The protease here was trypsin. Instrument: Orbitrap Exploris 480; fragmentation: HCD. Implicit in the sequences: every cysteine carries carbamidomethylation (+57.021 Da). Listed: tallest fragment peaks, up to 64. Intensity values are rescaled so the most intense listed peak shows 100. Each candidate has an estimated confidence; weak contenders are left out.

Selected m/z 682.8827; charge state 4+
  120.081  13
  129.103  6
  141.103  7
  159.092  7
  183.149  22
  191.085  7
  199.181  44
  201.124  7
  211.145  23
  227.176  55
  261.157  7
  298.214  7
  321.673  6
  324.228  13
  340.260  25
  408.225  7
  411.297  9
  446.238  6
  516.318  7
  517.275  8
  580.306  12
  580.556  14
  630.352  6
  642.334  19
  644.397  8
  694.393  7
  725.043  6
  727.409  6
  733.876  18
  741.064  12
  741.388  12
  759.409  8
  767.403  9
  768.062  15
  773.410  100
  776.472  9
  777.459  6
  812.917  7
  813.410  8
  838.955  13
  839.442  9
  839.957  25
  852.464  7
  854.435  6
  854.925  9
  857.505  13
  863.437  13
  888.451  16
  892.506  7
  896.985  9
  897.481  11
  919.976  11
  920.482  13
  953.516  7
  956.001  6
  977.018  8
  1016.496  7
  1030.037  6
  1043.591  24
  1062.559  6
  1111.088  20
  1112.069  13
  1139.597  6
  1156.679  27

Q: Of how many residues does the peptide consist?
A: 24 residues long.

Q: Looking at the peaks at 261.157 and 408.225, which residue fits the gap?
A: gap=147.068; residue=phenylalanine (F); residue mass=147.068

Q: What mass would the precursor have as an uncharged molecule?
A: That works out to 2727.502 Da: (m/z − 1.00728) × 4.

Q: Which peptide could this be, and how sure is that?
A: IILAPPSMLNPEFRPSLPLPHFNK
Confidence: 99%

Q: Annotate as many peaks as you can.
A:
  261.16 y2
  408.23 y3
  642.33 y5
  321.67 y5^2
  852.46 y7
  839.96 y14^2
  896.99 y15^2
  953.52 y16^2
  1062.56 y18^2
  1111.09 y19^2
  741.06 y19^3
  773.41 y20^3
  227.18 b2
  340.26 b3
  411.30 b4
  838.96 b15^2
  129.10 y1-18
  199.18 a2
  183.15 internal LP-28
  201.12 internal SL
  211.15 internal LP
  298.21 internal ILA
  324.23 internal LPL
  120.08 F immonium
  897.48 y15^2 isotope

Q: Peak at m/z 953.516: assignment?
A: m/z 953.516 is assigned as y16^2, that is, the last 16 residues (LNPEFRPSLPLPHFNK), charge 2+.

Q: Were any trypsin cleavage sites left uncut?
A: No, none.

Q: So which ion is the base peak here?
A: At m/z 773.410 the ion is y20^3, which denotes the last 20 residues (PPSMLNPEFRPSLPLPHFNK), charge 3+.